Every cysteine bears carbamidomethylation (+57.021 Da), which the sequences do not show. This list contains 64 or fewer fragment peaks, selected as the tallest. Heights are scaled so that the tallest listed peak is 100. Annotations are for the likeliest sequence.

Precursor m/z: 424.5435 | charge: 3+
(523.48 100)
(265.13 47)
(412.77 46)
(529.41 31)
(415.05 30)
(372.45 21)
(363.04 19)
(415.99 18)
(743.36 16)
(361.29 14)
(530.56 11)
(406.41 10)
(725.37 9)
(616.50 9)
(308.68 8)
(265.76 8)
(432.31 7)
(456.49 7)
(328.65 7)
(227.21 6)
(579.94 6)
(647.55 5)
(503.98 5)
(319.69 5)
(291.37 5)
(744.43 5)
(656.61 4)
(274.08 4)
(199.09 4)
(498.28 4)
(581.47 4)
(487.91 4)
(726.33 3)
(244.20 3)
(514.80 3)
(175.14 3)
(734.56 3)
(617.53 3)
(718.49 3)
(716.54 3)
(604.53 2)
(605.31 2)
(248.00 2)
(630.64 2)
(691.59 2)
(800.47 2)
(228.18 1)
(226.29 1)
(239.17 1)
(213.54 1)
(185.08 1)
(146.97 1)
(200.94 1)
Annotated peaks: 175.14 is y(1), 361.29 is y(3), 432.31 is y(4), 529.41 is y(5), 265.13 is y(5)²⁺, 616.50 is y(6), 308.68 is y(6)²⁺, 498.28 is b(4), 328.65 is b(6)²⁺, 743.36 is b(7), 372.45 is b(7)²⁺, 725.37 is b(7)-H2O, 530.56 is y(5) 13C, 617.53 is y(6) 13C, 726.33 is b(7)-H2O 13C, 744.43 is b(7) 13C
Peptide: CSLHSASPASVR (firm, 99%)
Modified residues: only the fixed ones | Chemical formula: C51H86N18O18S | Calculated mass: 1270.6088 Da | Intensity explained: 38% | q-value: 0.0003 | Taxon: Homo sapiens | Order not fixed by the main ion series: C1-H4, S5-A6, S10-V11

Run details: Derived from Homo sapiens. The sample: strain: MCF-7; material: cells; extract: immunoprecipitate, in-gel trypsin digest. enzyme=trypsin. The fragment scans are low resolution (about ±0.5 m/z).